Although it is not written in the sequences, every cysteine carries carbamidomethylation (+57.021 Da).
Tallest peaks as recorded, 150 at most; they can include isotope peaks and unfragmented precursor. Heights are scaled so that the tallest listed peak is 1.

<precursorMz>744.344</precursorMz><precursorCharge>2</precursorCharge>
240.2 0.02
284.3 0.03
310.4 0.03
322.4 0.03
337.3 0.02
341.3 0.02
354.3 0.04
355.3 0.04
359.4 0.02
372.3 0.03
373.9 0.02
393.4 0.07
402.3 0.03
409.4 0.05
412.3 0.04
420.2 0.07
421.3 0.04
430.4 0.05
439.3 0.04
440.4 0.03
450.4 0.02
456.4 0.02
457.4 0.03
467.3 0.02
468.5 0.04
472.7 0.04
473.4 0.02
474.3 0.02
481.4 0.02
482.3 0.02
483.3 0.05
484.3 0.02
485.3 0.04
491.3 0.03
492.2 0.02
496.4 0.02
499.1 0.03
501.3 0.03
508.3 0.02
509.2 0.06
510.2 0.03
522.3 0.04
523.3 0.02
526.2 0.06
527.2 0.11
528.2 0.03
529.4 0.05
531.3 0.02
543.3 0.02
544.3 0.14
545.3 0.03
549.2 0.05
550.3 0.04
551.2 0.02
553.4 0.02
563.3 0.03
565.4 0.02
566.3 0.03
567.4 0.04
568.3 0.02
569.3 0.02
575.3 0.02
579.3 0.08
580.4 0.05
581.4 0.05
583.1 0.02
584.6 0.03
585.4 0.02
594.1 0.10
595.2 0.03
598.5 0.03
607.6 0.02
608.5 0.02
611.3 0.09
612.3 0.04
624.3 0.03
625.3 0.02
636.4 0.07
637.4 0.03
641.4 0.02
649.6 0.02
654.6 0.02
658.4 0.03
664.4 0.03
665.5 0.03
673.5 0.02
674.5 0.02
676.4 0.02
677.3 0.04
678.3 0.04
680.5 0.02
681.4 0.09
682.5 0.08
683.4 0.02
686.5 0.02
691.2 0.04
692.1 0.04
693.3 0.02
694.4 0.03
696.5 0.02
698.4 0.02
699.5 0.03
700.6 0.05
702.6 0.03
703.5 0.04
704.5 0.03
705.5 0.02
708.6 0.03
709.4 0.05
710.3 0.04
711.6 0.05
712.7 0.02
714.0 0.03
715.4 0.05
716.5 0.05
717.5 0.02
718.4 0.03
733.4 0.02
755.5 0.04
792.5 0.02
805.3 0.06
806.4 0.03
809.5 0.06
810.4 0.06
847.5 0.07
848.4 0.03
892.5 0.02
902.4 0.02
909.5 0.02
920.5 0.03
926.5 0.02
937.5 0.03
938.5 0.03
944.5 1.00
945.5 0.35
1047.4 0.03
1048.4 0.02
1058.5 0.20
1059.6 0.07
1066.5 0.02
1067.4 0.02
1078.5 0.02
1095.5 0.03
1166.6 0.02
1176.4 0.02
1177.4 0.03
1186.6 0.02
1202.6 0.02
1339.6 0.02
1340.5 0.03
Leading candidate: ATEQNPNPGGEAFR (almost certain, 99%)
Chemical formula: C62H94N20O23 | Calculated monoisotopic mass: 1486.6801 Da | Matched intensity: 42% | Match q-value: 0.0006 | Protein: Uncharacterized protein (PP_3611, Q88GV6) | Residues: 116-129 | Measured neutral mass: 1486.673 Da | Order not fixed by the main ion series: A1-E3, F13-R14
Peak annotations: 944.5 (y9), 945.5 (y9 isotope), 1058.5 (y10), 544.3 (b5), 527.2 (b5-NH3), 594.1 (y11^2), 579.3 (y5), 636.4 (y6), 847.5 (y8), 393.4 (y3), 1059.6 (y10 isotope), 526.2 (b5-H2O), 715.4 (y7-H2O), 755.5 (b7), 412.3 (b4-H2O), 522.3 (y4), 545.3 (b5 isotope), 848.4 (y8 isotope), 402.3 (a4), 637.4 (y6 isotope), 1095.5 (b11), 528.2 (b5-NH3 isotope), 624.3 (b6-NH3), 641.4 (b6), 926.5 (y9-H2O), 1166.6 (b12), 1186.6 (y11)

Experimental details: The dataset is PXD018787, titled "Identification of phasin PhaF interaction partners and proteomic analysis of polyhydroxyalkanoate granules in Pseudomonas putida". The origin of the sample is Pseudomonas putida KT2440. Pull-down eluates or isolated PHA granules run briefly on SDS-PAGE, two gel slices trypsin-digested; nanoLC on Acclaim PepMap C18 (110 min gradient), LTQ-Orbitrap Velos positive mode, top-15 CID. Sample details: strain: KT2440; material: PHA granules; medium: M63 nitrogen-limited minimal medium with 15 mM sodium octanoate; time: 24 hours; extract: sucrose gradient granule isolation. Protease: trypsin. The mass spectrometer used was LTQ Orbitrap Velos, with CID as the fragmentation method. Fragments were measured at unit resolution, so match them within 0.5 m/z.